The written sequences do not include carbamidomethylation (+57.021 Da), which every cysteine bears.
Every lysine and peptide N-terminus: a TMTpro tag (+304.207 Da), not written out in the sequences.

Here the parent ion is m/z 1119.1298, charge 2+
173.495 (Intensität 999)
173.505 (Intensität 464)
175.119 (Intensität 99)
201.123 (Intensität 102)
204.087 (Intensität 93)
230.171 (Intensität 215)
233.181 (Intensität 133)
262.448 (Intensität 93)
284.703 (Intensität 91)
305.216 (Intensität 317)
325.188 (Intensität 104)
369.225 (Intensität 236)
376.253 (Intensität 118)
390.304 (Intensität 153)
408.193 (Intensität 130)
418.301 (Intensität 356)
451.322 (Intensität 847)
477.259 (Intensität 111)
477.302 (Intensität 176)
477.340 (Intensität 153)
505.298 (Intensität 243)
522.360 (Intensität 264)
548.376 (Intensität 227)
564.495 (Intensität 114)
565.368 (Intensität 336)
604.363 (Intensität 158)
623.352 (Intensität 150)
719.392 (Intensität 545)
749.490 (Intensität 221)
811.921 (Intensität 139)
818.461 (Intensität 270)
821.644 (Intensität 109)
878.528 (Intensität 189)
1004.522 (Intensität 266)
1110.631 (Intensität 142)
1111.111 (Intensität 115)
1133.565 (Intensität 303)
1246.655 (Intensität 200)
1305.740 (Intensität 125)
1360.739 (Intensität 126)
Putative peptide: AEVDVADELLENLAK
Probability: 99%
Formula: C86[13C]14H167N19[15N]4O33 | Error: +0.1 ppm | Bond coverage: 12 of 14 | Protein's organism: Mus musculus
Fragment assignments: 451.322 y1, 522.360 y2, 749.490 y4, 878.528 y5, 376.253 b1, 505.298 b2, 604.363 b3, 719.392 b4, 818.461 b5, 1004.522 b7, 1133.565 b8, 1246.655 b9, 477.302 a2, 1110.631 p-NH3++, 305.216 cleaved tag

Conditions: Sampled organism(s): Mus musculus. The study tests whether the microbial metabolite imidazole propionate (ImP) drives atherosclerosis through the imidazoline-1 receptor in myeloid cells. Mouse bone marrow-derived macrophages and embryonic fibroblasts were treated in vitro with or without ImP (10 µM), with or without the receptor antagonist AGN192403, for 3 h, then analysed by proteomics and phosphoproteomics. Protease: trypsin. Spectra from Orbitrap Fusion, fragmentation method HCD.